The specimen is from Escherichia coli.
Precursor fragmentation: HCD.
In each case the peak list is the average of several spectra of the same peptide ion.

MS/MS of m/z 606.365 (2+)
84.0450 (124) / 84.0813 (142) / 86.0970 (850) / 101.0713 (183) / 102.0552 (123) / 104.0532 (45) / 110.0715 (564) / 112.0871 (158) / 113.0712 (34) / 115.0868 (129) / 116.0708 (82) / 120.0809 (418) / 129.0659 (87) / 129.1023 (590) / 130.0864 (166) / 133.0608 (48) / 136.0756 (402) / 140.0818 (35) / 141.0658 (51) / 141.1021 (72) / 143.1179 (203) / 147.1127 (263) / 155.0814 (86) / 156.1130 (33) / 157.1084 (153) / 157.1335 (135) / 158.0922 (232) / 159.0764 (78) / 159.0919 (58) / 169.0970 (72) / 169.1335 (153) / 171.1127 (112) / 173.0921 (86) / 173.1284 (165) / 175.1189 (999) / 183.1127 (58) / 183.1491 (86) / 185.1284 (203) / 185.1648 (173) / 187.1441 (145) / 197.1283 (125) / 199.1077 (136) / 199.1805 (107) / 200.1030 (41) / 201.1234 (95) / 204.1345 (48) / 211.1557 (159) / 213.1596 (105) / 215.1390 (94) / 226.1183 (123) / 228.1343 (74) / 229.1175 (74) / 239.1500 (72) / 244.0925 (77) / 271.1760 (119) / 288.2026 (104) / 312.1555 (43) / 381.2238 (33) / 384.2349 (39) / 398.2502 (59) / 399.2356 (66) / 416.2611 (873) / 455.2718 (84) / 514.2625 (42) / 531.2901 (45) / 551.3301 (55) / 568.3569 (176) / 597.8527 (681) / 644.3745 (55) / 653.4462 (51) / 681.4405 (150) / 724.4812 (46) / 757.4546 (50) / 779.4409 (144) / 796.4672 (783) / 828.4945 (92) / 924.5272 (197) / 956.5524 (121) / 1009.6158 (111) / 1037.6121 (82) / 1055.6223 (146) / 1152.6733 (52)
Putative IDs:
#1 RVQALLDQLR, very strong, 99%
Molecular formula: C52H94N18O15
Monoisotopic mass: 1210.7146 Da
Backbone bonds with an ion: 9 of 9
Protein: Protein-L-isoaspartate O-methyltransferase (pcm, P0A7A5)
Order taken from the database: none
Fragment annotation:
175.1189	y1
288.2026	y2
416.2611	y3
531.2901	y4
644.3745	y5
757.4546	y6
828.4945	y7
956.5524	y8
1055.6223	y9
384.2349	b3
455.2718	b4
568.3569	b5
681.4405	b6
796.4672	b7
924.5272	b8
1037.6121	b9
157.1084	y1-H2O
158.0922	y1-NH3
271.1760	y2-NH3
398.2502	y3-H2O
399.2356	y3-NH3
514.2625	y4-NH3
239.1500	b2-NH3
551.3301	b5-NH3
779.4409	b7-NH3
653.4462	a6
1009.6158	a9
597.8527	precursor-NH3++
157.1335	internal AL-CO
185.1284	internal AL
200.1030	internal QA
201.1234	internal LD-CO
228.1343	internal VQ
229.1175	internal LD
244.0925	internal DQ
84.0450	immonium Q-NH3
86.0970	immonium L/I
101.0713	immonium Q
112.0871	immonium R-NH3